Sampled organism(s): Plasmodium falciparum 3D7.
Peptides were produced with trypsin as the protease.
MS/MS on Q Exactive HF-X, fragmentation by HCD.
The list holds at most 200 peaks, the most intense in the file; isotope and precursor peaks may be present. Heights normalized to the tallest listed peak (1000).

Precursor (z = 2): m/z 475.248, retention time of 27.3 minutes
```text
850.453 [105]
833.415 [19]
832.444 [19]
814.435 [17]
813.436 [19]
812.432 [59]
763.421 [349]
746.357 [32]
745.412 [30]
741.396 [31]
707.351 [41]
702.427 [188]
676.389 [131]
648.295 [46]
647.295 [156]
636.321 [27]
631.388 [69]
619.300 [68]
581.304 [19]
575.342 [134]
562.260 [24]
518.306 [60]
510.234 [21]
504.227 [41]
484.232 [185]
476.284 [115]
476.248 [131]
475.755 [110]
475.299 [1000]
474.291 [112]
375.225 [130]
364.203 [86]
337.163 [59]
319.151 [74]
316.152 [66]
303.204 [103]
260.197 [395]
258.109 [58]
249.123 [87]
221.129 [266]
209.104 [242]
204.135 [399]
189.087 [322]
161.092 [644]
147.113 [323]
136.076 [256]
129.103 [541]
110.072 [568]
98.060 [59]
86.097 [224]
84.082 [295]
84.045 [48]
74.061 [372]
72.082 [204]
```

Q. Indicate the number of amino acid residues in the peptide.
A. A total of 8 residues.

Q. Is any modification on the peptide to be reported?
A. No reportable modification.

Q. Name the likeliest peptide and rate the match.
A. HAQFYVGK (confidence 99%)

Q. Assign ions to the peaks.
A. 110.072 -> immonium H | 129.103 -> y1-H2O | 204.135 -> y2 | 147.113 -> y1 | 84.082 -> immonium K-NH3 | 136.076 -> immonium Y | 209.104 -> b2 | 72.082 -> immonium V | 484.232 -> b4 | 647.295 -> b5 | 303.204 -> y3 | 319.151 -> b3-H2O | 619.300 -> a5 | 812.432 -> y7 | 337.163 -> b3 | 84.045 -> immonium Q-NH3 | 648.295 -> b5 isotope | 746.357 -> b6 | 741.396 -> y6 | 510.234 -> internal AQFY | 813.436 -> y7 isotope | 814.435 -> y7 2nd isotope

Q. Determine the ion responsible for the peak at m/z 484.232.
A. The peak at m/z 484.232 comes from b4, that is, the first 4 residues (HAQF), charge 1+.

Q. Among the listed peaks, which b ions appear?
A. b2, b3, b4, b5 and b6.

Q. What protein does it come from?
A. 60S ribosomal protein L35ae, putative (PF3D7_1142600, Q8IHT9), residues 73 to 80.

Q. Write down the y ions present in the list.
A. y1, y2, y3, y6 and y7.